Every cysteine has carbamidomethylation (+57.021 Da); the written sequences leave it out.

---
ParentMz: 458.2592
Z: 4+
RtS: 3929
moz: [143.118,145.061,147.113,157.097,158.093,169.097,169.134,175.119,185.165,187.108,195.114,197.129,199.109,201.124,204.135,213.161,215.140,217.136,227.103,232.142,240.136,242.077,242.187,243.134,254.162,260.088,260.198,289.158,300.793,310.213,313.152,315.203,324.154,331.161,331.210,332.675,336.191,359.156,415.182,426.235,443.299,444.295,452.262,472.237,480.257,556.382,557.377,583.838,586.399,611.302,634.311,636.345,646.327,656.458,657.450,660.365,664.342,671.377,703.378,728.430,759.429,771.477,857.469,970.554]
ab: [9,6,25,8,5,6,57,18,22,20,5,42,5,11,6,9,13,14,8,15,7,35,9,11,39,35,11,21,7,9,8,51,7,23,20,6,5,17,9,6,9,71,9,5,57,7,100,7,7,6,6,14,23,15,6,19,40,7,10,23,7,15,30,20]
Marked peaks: 147.113 is y1 | 315.203 is y3 | 443.299 is y4 | 556.382 is y5 | 728.430 is y7 | 857.469 is y8 | 970.554 is y9 | 583.838 is y11^2 | 254.162 is b2 | 480.257 is b4 | 289.158 is b5^2 | 664.342 is b6 | 332.675 is b6^2 | 201.124 is y2-NH3 | 646.327 is b6-H2O | 452.262 is a4 | 636.345 is a6 | 310.213 is int(PVI) | 324.154 is int(PEP) | 415.182 is int(IEGD) | 611.302 is int(PVIEGD)
Best candidate: PRPEPSPVIEGDLKPAK
Match confidence: confident
Modifications: none | Matched intensity: 37% | Bond coverage: 11 of 16 | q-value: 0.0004 | Protein match: NADH dehydrogenase [ubiquinone] 1 alpha subcomplex subunit 8 (Ndufa8, F7EXQ7) | Position in protein: 197-213 | Species: Rattus norvegicus

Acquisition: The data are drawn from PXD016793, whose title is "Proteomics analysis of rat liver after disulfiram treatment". Sample source (organism): Rattus norvegicus. Conditions of this sample: strain: Sprague-Dawley; material: liver; treatment: none (standard diet alone); dose: 0 mg/kg body weight; medium: standard diet; time: 12 weeks. Digestion enzyme: trypsin. Fragment spectra were generated by HCD and measured on Q Exactive.